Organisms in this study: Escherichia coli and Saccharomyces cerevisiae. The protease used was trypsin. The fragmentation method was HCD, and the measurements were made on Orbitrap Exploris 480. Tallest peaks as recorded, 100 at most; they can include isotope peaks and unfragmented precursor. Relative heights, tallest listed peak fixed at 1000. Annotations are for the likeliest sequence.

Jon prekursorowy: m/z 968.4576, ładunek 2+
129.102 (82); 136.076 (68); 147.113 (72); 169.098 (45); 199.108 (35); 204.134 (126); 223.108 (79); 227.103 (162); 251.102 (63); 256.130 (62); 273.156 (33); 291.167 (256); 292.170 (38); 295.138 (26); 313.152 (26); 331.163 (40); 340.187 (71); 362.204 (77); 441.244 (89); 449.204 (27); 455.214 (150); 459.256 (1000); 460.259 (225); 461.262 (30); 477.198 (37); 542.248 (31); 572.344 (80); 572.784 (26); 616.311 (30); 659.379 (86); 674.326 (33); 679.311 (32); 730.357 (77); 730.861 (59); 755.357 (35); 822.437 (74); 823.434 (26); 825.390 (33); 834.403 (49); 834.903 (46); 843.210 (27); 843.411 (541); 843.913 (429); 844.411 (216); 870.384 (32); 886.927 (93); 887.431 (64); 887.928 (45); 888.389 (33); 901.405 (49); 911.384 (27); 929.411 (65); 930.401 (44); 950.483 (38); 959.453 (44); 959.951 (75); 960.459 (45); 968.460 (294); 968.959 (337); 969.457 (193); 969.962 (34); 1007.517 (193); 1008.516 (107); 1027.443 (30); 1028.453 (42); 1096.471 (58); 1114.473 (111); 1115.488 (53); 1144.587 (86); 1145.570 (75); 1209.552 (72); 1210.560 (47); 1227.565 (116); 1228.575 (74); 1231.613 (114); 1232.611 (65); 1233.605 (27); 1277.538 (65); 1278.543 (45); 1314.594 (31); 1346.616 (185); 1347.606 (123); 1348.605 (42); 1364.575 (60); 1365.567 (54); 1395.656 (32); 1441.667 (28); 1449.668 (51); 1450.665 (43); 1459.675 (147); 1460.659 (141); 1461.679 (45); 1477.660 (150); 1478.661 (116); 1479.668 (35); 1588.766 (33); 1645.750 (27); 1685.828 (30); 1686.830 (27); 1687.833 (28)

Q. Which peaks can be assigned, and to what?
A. 129.102 is y1-H2O, 136.076 is imm. Y, 147.113 is y1, 169.098 is internal PA, 199.108 is internal PE-CO, 204.134 is y2, 223.108 is a2, 227.103 is internal PE, 251.102 is b2, 256.130 is internal PAS, 273.156 is y3-H2O, 291.167 is y3, 292.170 is y3 M+1, 313.152 is internal PASG, 340.187 is internal PEL, 362.204 is y4, 441.244 is y5-H2O, 449.204 is a4, 455.214 is internal PELD, 459.256 is y5, 460.259 is y5 M+1, 461.262 is y5 M+2, 477.198 is b4, 542.248 is internal PELDS, 572.344 is y6, 572.784 is y11++, 616.311 is y12++, 659.379 is y7, 730.357 is y14++, 730.861 is y14++ M+1, 822.437 is y8, 823.434 is y8 M+1, 834.403 is y16-H2O++, 834.903 is y16-H2O++ M+1, 843.411 is y16++, 843.913 is y16++ M+1, 844.411 is y16++ M+2, 886.927 is y17++, 887.431 is y17++ M+1, 887.928 is y17++ M+2, 901.405 is a8, 911.384 is b8-H2O, 929.411 is b8, 950.483 is y9, 959.453 is parent-H2O++, 959.951 is parent-NH3++, 960.459 is parent-NH3++ M+1, 968.460 is parent++, 968.959 is parent++ M+1, 969.457 is parent++ M+2, 969.962 is parent++ M+3, 1007.517 is y10, 1008.516 is y10 M+1, 1096.471 is b10-H2O, 1114.473 is b10, 1144.587 is y11, 1231.613 is y12, 1232.611 is y12 M+1, 1233.605 is y12 M+2, 1277.538 is b11, 1278.543 is b11 M+1, 1346.616 is y13, 1364.575 is b12, 1365.567 is b12 M+1, 1449.668 is a13, 1450.665 is a13 M+1, 1459.675 is b13-H2O, 1460.659 is b13-NH3, 1477.660 is b13, 1478.661 is b13 M+1, 1479.668 is b13 M+2, 1588.766 is y15, 1645.750 is b15, 1685.828 is y16, 1686.830 is y16 M+1, 1687.833 is y16 M+2

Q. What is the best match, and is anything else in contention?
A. YSPELDSHGQYSLPASGK (confidence 0.99)

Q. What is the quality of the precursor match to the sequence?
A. The error is -0.2 ppm relative to the theoretical m/z of 968.4578.

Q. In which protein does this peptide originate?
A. Inhibitor of g-type lysozyme (pliG, P76002, Escherichia coli), residues 89 to 106.

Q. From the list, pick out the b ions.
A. b2, b4, b8, b10, b11, b12, b13 and b15.